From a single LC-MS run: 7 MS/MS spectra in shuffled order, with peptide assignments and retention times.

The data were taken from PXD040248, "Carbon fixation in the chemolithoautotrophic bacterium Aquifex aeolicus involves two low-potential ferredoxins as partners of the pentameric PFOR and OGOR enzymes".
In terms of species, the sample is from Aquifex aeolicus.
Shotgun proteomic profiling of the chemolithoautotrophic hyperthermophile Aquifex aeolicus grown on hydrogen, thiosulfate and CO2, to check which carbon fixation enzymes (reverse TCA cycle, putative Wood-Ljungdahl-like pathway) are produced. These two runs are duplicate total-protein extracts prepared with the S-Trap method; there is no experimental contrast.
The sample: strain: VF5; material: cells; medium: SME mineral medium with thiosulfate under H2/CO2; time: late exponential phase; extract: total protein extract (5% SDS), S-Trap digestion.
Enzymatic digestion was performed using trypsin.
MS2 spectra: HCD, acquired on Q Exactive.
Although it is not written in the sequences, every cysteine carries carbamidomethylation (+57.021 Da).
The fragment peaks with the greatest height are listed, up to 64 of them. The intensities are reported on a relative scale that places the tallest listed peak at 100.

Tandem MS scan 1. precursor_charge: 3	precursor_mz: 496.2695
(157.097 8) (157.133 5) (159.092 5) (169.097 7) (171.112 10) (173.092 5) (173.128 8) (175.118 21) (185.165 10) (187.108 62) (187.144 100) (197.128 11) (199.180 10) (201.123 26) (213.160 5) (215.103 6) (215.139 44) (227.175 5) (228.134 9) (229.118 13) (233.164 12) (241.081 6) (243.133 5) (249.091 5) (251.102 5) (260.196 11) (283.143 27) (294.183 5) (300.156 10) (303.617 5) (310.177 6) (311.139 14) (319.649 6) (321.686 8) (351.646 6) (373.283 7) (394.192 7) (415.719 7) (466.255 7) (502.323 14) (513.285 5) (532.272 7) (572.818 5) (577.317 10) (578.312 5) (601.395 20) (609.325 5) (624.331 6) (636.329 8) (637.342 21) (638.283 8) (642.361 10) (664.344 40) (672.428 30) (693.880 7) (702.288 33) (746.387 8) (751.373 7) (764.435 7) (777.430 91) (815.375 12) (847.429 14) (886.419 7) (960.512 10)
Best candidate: GM(+15.99)RPEDIAVEILK (prob. 99%)
Marked peaks:
(157.097 8)(?) (157.133 5)(?) (159.092 5)(?) (169.097 7)(?) (171.112 10)(?) (173.092 5)(?) (173.128 8)(?) (175.118 21)(?) (185.165 10)(?) (187.108 62)(?) (187.144 100)(y3^2+) (197.128 11)(?) (199.180 10)(?) (201.123 26)(?) (213.160 5)(?) (215.103 6)(?) (215.139 44)(?) (227.175 5)(?) (228.134 9)(?) (229.118 13)(?) (233.164 12)(?) (241.081 6)(?) (243.133 5)(?) (249.091 5)(?) (251.102 5)(?) (260.196 11)(y2) (283.143 27)(?) (294.183 5)(?) (300.156 10)(int. DIA) (303.617 5)(?) (310.177 6)(?) (311.139 14)(?) (319.649 6)(?) (321.686 8)(?) (351.646 6)(b6^2+) (373.283 7)(y3) (394.192 7)(?) (415.719 7)(?) (466.255 7)(?) (502.323 14)(y4) (513.285 5)(?) (532.272 7)(?) (572.818 5)(?) (577.317 10)(?) (578.312 5)(?) (601.395 20)(y5) (609.325 5)(?) (624.331 6)(?) (636.329 8)(?) (637.342 21)(?) (638.283 8)(?) (642.361 10)(?) (664.344 40)(?) (672.428 30)(y6) (693.880 7)(?) (702.288 33)(b6) (746.387 8)(?) (751.373 7)(b7-CH4SO) (764.435 7)(?) (777.430 91)(?) (815.375 12)(b7) (847.429 14)(?) (886.419 7)(b8) (960.512 10)(?)
RT: 110.2 min

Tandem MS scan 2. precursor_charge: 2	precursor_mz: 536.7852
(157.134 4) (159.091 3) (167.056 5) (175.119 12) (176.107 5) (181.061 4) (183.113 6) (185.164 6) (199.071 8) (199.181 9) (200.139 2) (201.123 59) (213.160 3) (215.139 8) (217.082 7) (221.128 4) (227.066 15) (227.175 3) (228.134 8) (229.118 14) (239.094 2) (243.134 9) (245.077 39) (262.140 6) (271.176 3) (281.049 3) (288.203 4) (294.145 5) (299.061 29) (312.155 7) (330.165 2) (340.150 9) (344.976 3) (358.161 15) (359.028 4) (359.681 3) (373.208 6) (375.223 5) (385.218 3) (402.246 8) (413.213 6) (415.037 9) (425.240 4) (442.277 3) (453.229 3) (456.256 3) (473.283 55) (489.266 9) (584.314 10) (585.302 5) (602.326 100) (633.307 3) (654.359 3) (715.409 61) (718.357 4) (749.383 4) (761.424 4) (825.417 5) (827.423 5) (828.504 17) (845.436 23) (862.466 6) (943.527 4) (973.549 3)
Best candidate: EDLLEANIR (prob. 99%)
Marked peaks:
(157.134 4)(?) (159.091 3)(?) (167.056 5)(?) (175.119 12)(y1) (176.107 5)(?) (181.061 4)(?) (183.113 6)(?) (185.164 6)(?) (199.071 8)(?) (199.181 9)(int. LL-CO) (200.139 2)(int. NI-CO) (201.123 59)(int. DL-CO) (213.160 3)(?) (215.139 8)(int. LE-CO) (217.082 7)(a2) (221.128 4)(?) (227.066 15)(b2-H2O) (227.175 3)(int. LL) (228.134 8)(int. NI) (229.118 14)(int. DL) (239.094 2)(?) (243.134 9)(int. LE) (245.077 39)(b2) (262.140 6)(?) (271.176 3)(y2-NH3) (281.049 3)(?) (288.203 4)(y2) (294.145 5)(?) (299.061 29)(?) (312.155 7)(?) (330.165 2)(a3) (340.150 9)(b3-H2O) (344.976 3)(?) (358.161 15)(b3) (359.028 4)(?) (359.681 3)(?) (373.208 6)(?) (375.223 5)(?) (385.218 3)(y3-NH3) (402.246 8)(y3) (413.213 6)(?) (415.037 9)(?) (425.240 4)(?) (442.277 3)(?) (453.229 3)(?) (456.256 3)(y4-NH3) (473.283 55)(y4) (489.266 9)(?) (584.314 10)(y5-H2O) (585.302 5)(y5-NH3) (602.326 100)(y5) (633.307 3)(?) (654.359 3)(?) (715.409 61)(y6) (718.357 4)(?) (749.383 4)(?) (761.424 4)(?) (825.417 5)(?) (827.423 5)(?) (828.504 17)(?) (845.436 23)(?) (862.466 6)(?) (943.527 4)(y8) (973.549 3)(?)
RT: 88.0 min

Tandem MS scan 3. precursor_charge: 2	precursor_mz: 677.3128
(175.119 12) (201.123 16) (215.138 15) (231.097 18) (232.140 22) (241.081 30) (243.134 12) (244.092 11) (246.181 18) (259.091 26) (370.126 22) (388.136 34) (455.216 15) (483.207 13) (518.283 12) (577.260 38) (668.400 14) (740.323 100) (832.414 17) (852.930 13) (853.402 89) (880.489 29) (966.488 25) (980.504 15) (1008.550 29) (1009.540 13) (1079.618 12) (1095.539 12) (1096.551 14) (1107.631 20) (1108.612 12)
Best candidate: EEEIIYTEDGR (prob. 99%)
Marked peaks:
(175.119 12)(y1) (201.123 16)(?) (215.138 15)(int. EI-CO) (231.097 18)(a2) (232.140 22)(y2) (241.081 30)(b2-H2O) (243.134 12)(int. EI) (244.092 11)(?) (246.181 18)(?) (259.091 26)(b2) (370.126 22)(b3-H2O) (388.136 34)(b3) (455.216 15)(?) (483.207 13)(b4-H2O) (518.283 12)(?) (577.260 38)(y5) (668.400 14)(?) (740.323 100)(y6) (832.414 17)(?) (852.930 13)(?) (853.402 89)(y7) (880.489 29)(?) (966.488 25)(y8) (980.504 15)(?) (1008.550 29)(?) (1009.540 13)(?) (1079.618 12)(?) (1095.539 12)(y9) (1096.551 14)(y9 iso1) (1107.631 20)(?) (1108.612 12)(?)
RT: 73.7 min

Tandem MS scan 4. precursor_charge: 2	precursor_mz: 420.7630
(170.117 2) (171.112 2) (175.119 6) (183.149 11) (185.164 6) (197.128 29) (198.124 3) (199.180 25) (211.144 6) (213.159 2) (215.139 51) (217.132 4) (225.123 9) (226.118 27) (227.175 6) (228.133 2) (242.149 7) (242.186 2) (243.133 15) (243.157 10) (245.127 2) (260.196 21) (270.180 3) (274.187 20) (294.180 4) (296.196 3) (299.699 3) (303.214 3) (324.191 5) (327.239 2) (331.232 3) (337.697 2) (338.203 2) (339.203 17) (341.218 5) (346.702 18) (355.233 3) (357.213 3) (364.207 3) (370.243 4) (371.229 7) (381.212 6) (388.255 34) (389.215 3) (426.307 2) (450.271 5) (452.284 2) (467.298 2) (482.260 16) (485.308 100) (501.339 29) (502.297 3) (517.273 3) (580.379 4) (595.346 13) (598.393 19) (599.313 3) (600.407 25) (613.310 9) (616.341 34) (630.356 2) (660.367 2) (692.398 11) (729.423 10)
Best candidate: ELLPQLK (prob. 95%)
Marked peaks:
(170.117 2)(?) (171.112 2)(?) (175.119 6)(?) (183.149 11)(?) (185.164 6)(?) (197.128 29)(?) (198.124 3)(?) (199.180 25)(?) (211.144 6)(?) (213.159 2)(?) (215.139 51)(a2) (217.132 4)(?) (225.123 9)(b2-H2O) (226.118 27)(?) (227.175 6)(?) (228.133 2)(?) (242.149 7)(?) (242.186 2)(y2-H2O) (243.133 15)(b2) (243.157 10)(y4^2+) (245.127 2)(?) (260.196 21)(y2) (270.180 3)(?) (274.187 20)(?) (294.180 4)(?) (296.196 3)(?) (299.699 3)(y5^2+) (303.214 3)(?) (324.191 5)(?) (327.239 2)(?) (331.232 3)(?) (337.697 2)(?) (338.203 2)(?) (339.203 17)(int. LPQ) (341.218 5)(?) (346.702 18)(?) (355.233 3)(?) (357.213 3)(?) (364.207 3)(?) (370.243 4)(y3-H2O) (371.229 7)(y3-NH3) (381.212 6)(?) (388.255 34)(y3) (389.215 3)(?) (426.307 2)(?) (450.271 5)(?) (452.284 2)(int. LLPQ) (467.298 2)(y4-H2O) (482.260 16)(?) (485.308 100)(y4) (501.339 29)(?) (502.297 3)(?) (517.273 3)(?) (580.379 4)(?) (595.346 13)(?) (598.393 19)(y5) (599.313 3)(?) (600.407 25)(?) (613.310 9)(?) (616.341 34)(?) (630.356 2)(?) (660.367 2)(?) (692.398 11)(?) (729.423 10)(?)
RT: 85.5 min

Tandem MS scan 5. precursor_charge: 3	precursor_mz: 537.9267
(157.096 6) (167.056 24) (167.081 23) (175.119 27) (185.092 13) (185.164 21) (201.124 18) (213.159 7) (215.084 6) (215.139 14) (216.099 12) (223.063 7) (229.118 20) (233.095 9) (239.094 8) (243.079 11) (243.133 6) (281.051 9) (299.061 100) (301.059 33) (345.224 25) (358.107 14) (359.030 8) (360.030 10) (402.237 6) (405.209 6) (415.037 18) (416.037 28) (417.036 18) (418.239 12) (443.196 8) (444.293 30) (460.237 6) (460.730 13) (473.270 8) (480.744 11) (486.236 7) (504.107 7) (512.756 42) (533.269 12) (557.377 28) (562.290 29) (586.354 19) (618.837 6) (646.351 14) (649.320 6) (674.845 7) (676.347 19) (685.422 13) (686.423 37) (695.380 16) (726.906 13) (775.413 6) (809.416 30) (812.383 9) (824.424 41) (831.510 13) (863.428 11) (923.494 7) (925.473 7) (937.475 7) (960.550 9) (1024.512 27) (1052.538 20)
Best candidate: EMDLVSQYLDKDR (prob. 99%)
Marked peaks:
(157.096 6)(?) (167.056 24)(?) (167.081 23)(?) (175.119 27)(y1) (185.092 13)(?) (185.164 21)(?) (201.124 18)(?) (213.159 7)(?) (215.084 6)(?) (215.139 14)(?) (216.099 12)(?) (223.063 7)(?) (229.118 20)(?) (233.095 9)(a2) (239.094 8)(?) (243.079 11)(b2-H2O) (243.133 6)(?) (281.051 9)(?) (299.061 100)(?) (301.059 33)(?) (345.224 25)(?) (358.107 14)(b3-H2O) (359.030 8)(?) (360.030 10)(?) (402.237 6)(?) (405.209 6)(y6^2+) (415.037 18)(?) (416.037 28)(?) (417.036 18)(?) (418.239 12)(y3) (443.196 8)(?) (444.293 30)(?) (460.237 6)(y7-H2O^2+) (460.730 13)(y7-NH3^2+) (473.270 8)(?) (480.744 11)(?) (486.236 7)(?) (504.107 7)(?) (512.756 42)(y8^2+) (533.269 12)(y4) (557.377 28)(?) (562.290 29)(y9^2+) (586.354 19)(?) (618.837 6)(y10^2+) (646.351 14)(y5) (649.320 6)(?) (674.845 7)(?) (676.347 19)(y11^2+) (685.422 13)(?) (686.423 37)(?) (695.380 16)(?) (726.906 13)(?) (775.413 6)(?) (809.416 30)(y6) (812.383 9)(?) (824.424 41)(?) (831.510 13)(?) (863.428 11)(?) (923.494 7)(?) (925.473 7)(?) (937.475 7)(y7) (960.550 9)(?) (1024.512 27)(y8) (1052.538 20)(?)
RT: 116.4 min

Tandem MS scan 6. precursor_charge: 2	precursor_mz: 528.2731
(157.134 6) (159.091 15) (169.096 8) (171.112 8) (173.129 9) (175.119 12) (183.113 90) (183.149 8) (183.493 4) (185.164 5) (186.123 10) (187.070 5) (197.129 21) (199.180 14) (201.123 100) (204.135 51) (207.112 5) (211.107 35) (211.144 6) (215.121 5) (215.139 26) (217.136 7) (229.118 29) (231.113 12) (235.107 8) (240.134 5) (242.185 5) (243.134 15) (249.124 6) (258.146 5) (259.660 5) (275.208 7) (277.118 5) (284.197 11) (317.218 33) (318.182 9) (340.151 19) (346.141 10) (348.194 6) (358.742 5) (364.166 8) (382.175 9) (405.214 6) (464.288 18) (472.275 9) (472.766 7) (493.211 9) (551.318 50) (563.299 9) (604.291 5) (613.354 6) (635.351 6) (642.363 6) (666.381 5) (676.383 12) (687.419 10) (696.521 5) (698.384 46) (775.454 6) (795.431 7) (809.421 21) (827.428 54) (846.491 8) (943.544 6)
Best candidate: EVEFSFLGK (prob. 99%)
Marked peaks:
(157.134 6)(?) (159.091 15)(?) (169.096 8)(?) (171.112 8)(int. LG) (173.129 9)(?) (175.119 12)(?) (183.113 90)(?) (183.149 8)(?) (183.493 4)(?) (185.164 5)(?) (186.123 10)(y2-H2O) (187.070 5)(?) (197.129 21)(?) (199.180 14)(?) (201.123 100)(a2) (204.135 51)(y2) (207.112 5)(int. FS-CO) (211.107 35)(b2-H2O) (211.144 6)(?) (215.121 5)(?) (215.139 26)(?) (217.136 7)(?) (229.118 29)(b2) (231.113 12)(?) (235.107 8)(int. FS) (240.134 5)(?) (242.185 5)(?) (243.134 15)(?) (249.124 6)(int. EF-CO) (258.146 5)(?) (259.660 5)(?) (275.208 7)(?) (277.118 5)(int. EF) (284.197 11)(?) (317.218 33)(y3) (318.182 9)(int. FLG) (340.151 19)(b3-H2O) (346.141 10)(?) (348.194 6)(int. SFL) (358.742 5)(?) (364.166 8)(int. FSF-H2O) (382.175 9)(int. FSF) (405.214 6)(y7-H2O^2+) (464.288 18)(y4) (472.275 9)(?) (472.766 7)(?) (493.211 9)(?) (551.318 50)(y5) (563.299 9)(?) (604.291 5)(?) (613.354 6)(?) (635.351 6)(?) (642.363 6)(?) (666.381 5)(?) (676.383 12)(?) (687.419 10)(?) (696.521 5)(?) (698.384 46)(y6) (775.454 6)(?) (795.431 7)(?) (809.421 21)(y7-H2O) (827.428 54)(y7) (846.491 8)(?) (943.544 6)(?)
RT: 118.9 min

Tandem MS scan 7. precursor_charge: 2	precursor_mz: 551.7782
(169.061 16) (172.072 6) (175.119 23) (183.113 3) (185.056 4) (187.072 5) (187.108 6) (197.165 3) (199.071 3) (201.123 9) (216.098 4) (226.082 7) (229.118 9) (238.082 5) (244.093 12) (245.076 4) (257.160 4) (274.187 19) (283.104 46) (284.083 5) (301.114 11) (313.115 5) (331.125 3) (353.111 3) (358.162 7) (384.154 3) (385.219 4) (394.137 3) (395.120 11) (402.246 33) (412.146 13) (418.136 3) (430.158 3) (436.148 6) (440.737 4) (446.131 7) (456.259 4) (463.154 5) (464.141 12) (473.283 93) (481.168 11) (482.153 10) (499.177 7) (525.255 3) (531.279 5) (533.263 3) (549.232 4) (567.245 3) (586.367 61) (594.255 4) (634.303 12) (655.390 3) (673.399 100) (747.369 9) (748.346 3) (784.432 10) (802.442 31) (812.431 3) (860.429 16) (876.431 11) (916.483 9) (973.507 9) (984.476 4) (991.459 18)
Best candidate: EGNESLAQVR (prob. 99%)
Marked peaks:
(169.061 16)(b2-H2O) (172.072 6)(int. GN) (175.119 23)(y1) (183.113 3)(int. SL-H2O) (185.056 4)(?) (187.072 5)(b2) (187.108 6)(?) (197.165 3)(?) (199.071 3)(?) (201.123 9)(int. SL) (216.098 4)(int. NE-CO) (226.082 7)(int. NE-H2O) (229.118 9)(?) (238.082 5)(?) (244.093 12)(int. NE) (245.076 4)(?) (257.160 4)(y2-NH3) (274.187 19)(y2) (283.104 46)(b3-H2O) (284.083 5)(?) (301.114 11)(b3) (313.115 5)(int. NES-H2O) (331.125 3)(int. NES) (353.111 3)(?) (358.162 7)(?) (384.154 3)(?) (385.219 4)(y3-NH3) (394.137 3)(?) (395.120 11)(?) (402.246 33)(y3) (412.146 13)(b4-H2O) (418.136 3)(?) (430.158 3)(b4) (436.148 6)(?) (440.737 4)(?) (446.131 7)(?) (456.259 4)(y4-NH3) (463.154 5)(?) (464.141 12)(?) (473.283 93)(y4) (481.168 11)(?) (482.153 10)(?) (499.177 7)(b5-H2O) (525.255 3)(?) (531.279 5)(?) (533.263 3)(?) (549.232 4)(?) (567.245 3)(?) (586.367 61)(y5) (594.255 4)(?) (634.303 12)(?) (655.390 3)(y6-H2O) (673.399 100)(y6) (747.369 9)(?) (748.346 3)(?) (784.432 10)(y7-H2O) (802.442 31)(y7) (812.431 3)(?) (860.429 16)(?) (876.431 11)(?) (916.483 9)(y8) (973.507 9)(y9) (984.476 4)(?) (991.459 18)(?)
Further peaks fit a co-eluting peptide: IDELTEEQK [z=2] - b2 (229.118), b3 (358.162), y5 (634.303), y7 (876.431), y8 (991.459)
RT: 42.4 min